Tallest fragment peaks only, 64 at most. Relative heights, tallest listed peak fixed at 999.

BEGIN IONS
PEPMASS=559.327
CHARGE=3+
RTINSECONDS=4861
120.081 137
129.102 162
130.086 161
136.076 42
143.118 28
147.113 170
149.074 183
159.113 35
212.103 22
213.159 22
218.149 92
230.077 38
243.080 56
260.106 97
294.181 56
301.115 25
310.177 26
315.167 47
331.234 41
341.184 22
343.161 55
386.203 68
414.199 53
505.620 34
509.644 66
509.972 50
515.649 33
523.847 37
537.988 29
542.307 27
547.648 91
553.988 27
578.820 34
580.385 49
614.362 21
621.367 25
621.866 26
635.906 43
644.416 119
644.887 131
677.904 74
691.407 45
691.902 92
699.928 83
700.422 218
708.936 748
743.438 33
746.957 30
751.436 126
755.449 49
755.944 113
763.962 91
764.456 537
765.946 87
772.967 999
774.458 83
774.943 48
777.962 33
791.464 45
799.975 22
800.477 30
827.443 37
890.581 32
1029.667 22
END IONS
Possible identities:
* MQEQLRTIRLLFK	0.99
Elemental formula: C75H130N22O19S | Calculated monoisotopic mass: 1674.9603 Da | Explained intensity: 64% | Bond coverage: 9 of 12 | From protein: Mediator of RNA polymerase II transcription subunit 30 (LOC113497032, A0A7E5VVA4) | Organism: Trichoplusia ni
Fragment assignments: Imm-F (120.081); y1-H2O (129.102); y1-NH3 (130.086); y1 (147.113); b2-NH3 (243.080); b2 (260.106); y2 (294.181); y12+++ (515.649); y8++ (523.847); b9++ (578.820); y9++ (580.385); y10-NH3++ (635.906); y10++ (644.416); b11++ (691.902); y11-H2O++ (699.928); y11-NH3++ (700.422); y11++ (708.936); y12-H2O++ (763.962); y12-NH3++ (764.456); y12++ (772.967); y7 (890.581)

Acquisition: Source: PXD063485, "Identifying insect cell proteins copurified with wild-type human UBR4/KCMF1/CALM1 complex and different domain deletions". Taxonomy: Trichoplusia ni. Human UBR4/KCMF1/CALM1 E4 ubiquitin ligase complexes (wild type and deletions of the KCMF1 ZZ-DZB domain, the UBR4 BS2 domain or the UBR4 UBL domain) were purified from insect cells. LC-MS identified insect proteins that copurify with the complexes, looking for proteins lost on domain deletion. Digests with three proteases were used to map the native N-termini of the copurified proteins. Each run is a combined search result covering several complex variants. Recorded for this sample: strain: High Five cells; material: purified recombinant human UBR4/KCMF1/CALM1 complex with copurified insect proteins; extract: HisTrap affinity and size-exclusion purification. Digestion of the proteins employed trypsin. The measurements used Orbitrap Exploris 480 as the mass spectrometer and HCD for fragmentation.